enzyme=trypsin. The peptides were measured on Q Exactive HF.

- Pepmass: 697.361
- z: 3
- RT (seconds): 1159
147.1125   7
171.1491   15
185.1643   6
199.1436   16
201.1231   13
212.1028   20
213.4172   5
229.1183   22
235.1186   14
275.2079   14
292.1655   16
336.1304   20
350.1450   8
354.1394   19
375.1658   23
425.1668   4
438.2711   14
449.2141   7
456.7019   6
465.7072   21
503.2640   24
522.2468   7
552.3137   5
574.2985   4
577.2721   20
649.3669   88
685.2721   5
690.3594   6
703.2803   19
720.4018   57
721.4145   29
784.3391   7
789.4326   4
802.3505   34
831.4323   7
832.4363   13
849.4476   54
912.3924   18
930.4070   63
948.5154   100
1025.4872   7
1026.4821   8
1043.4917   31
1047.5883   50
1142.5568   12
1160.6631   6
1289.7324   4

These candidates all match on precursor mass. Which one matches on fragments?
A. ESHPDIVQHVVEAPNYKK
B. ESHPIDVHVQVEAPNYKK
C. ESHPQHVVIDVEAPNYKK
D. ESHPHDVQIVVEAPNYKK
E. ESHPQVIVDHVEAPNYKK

D, i.e. ESHPHDVQIVVEAPNYKK. Matched b and y ions per candidate: 13 for A, 10 for B, 10 for C, 18 for D and 10 for E.

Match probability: 0.99
Peak annotations: 147.1125 is y1 | 171.1491 is int(VV-CO) | 199.1436 is int(VV) | 201.1231 is int(VE-CO) | 212.1028 is int(PN) | 229.1183 is int(VE) | 235.1186 is int(HP) | 275.2079 is y2 | 292.1655 is int(YK) | 336.1304 is b3-H2O | 350.1450 is int(PHD) | 354.1394 is b3 | 375.1658 is int(PNY) | 438.2711 is y3 | 449.2141 is int(PHDV) | 456.7019 is b8-H2O^2 | 465.7072 is b8^2 | 503.2640 is int(PNYK) | 522.2468 is b9^2 | 552.3137 is y4 | 577.2721 is int(PHDVQ) | 649.3669 is y5 | 685.2721 is b6-H2O | 690.3594 is int(PHDVQI) | 703.2803 is b6 | 720.4018 is y6 | 784.3391 is b7-H2O | 802.3505 is b7 | 831.4323 is y7-H2O | 849.4476 is y7 | 912.3924 is b8-H2O | 930.4070 is b8 | 948.5154 is y8 | 1025.4872 is b9-H2O | 1026.4821 is b9-H2O+i | 1043.4917 is b9 | 1047.5883 is y9 | 1142.5568 is b10 | 1160.6631 is y10